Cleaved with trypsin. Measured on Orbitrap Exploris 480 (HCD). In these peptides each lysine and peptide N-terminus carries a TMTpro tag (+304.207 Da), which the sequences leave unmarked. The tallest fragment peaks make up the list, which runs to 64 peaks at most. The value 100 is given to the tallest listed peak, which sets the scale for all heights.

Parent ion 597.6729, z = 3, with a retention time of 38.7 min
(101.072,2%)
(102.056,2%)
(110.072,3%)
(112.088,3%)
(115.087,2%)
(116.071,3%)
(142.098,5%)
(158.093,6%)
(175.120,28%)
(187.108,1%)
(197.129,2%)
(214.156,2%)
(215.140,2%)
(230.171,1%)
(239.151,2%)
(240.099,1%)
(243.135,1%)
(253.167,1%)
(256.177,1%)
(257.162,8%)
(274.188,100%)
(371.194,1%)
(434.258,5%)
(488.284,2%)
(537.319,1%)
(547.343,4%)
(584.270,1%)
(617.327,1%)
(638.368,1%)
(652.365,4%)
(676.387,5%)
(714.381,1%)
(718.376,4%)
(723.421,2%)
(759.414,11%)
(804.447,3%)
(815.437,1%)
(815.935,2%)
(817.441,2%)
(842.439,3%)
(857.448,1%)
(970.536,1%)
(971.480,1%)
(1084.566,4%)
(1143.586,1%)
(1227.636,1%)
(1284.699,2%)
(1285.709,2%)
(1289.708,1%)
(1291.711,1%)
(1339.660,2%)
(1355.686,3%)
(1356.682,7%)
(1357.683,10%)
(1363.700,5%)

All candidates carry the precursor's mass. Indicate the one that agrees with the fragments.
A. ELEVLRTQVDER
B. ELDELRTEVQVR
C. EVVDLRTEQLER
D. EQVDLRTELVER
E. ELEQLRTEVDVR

(E)

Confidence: very high
Fragment assignments: {"175.120": "y1", "274.188": "y2", "488.284": "y4", "617.327": "y5", "718.376": "y6", "434.258": "b1", "547.343": "b2", "676.387": "b3", "804.447": "b4", "537.319": "b6++", "652.365": "b8++", "759.414": "b10++", "158.093": "y1-NH3", "256.177": "y2-H2O", "257.162": "y2-NH3", "857.448": "y7-NH3", "970.536": "y8-NH3", "1227.636": "y10-NH3", "1285.709": "b8-H2O", "215.140": "internal-LE-CO", "243.135": "internal-LE", "371.194": "internal-LEQ", "101.072": "imm Q", "102.056": "imm E", "112.088": "imm R-NH3"}